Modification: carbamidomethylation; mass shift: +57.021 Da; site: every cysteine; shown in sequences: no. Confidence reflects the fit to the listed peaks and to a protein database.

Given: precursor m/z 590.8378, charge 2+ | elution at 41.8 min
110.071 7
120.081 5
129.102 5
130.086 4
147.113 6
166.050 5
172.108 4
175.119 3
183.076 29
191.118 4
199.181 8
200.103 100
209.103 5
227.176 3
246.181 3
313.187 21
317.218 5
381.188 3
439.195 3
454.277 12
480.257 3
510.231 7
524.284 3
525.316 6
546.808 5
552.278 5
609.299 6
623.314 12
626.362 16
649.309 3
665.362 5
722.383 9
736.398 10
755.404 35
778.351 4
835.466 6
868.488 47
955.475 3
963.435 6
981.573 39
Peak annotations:
Imm-H: 110.071
y1-H2O: 129.102
y1-NH3: 130.086
y1: 147.113
a2: 172.108
b2-NH3: 183.076
internal-II-CO: 199.181
b2: 200.103
internal-AH: 209.103
internal-II: 227.176
y2: 246.181
b3: 313.187
y3: 317.218
internal-TAHA: 381.188
internal-ETAH: 439.195
y4: 454.277
y5: 525.316
y10-NH3++: 546.808
y6: 626.362
y7: 755.404
y8: 868.488
y9: 981.573
Assignment: AQIIETAHAVK, 99%
Calculated monoisotopic mass: 1179.6612 Da
Precursor mass error: -0.1 ppm
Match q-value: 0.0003

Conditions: Proteolysis: trypsin. Which instrument and fragmentation? Orbitrap Exploris 480 and HCD.